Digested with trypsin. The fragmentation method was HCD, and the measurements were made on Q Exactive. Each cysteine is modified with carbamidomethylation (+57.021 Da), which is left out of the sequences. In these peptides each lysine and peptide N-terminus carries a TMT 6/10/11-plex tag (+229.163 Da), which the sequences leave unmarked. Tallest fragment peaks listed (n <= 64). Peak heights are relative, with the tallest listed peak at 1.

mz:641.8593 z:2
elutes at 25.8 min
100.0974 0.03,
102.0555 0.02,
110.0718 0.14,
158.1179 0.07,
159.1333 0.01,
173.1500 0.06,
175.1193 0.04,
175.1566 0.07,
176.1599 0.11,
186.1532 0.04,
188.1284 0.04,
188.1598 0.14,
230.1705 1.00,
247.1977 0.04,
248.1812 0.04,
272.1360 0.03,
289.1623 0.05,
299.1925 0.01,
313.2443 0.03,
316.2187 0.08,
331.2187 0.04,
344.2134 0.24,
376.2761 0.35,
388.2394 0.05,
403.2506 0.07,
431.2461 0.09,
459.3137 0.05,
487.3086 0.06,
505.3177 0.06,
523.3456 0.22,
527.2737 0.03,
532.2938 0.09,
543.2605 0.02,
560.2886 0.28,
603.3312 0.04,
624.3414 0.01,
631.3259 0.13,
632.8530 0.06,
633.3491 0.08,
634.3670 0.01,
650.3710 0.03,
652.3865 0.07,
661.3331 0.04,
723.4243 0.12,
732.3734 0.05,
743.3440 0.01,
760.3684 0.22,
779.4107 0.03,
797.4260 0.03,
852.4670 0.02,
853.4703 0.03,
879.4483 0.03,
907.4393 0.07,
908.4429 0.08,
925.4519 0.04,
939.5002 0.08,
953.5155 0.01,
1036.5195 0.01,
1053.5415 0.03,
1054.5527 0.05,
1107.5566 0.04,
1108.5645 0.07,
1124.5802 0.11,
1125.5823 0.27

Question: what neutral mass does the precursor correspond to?
Neutral mass: 1281.704 Da; formula: (m/z − 1.00728) × 2.

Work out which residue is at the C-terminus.
Lysine, i.e. K.

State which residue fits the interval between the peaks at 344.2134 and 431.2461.
The difference is 87.0327, which corresponds to serine (S), residue mass 87.0320.

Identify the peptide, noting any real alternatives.
NSEAEFK
Match confidence: 99%
Close rivals: none close

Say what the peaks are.
- intact tag, 230.1705
- y1, 376.2761
- b3, 560.2886
- b1, 344.2134
- b5, 760.3684
- y2, 523.3456
- b4, 631.3259
- y4, 723.4243
- a3, 532.2938
- b2, 431.2461
- prec-NH3²⁺, 633.3491
- a1, 316.2187
- y6, 939.5002
- b6 13C, 908.4429
- y3, 652.3865
- a2, 403.2506
- b6, 907.4393
- prec-H2O²⁺, 632.8530
- a5, 732.3734
- a4, 603.3312
- a6, 879.4483
- b3-NH3, 543.2605
- immonium E, 102.0555
- y5, 852.4670
- b5-NH3, 743.3440

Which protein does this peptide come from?
Polyunsaturated fatty acid lipoxygenase ALOX15 (Alox15, P39654), residues 44 to 50.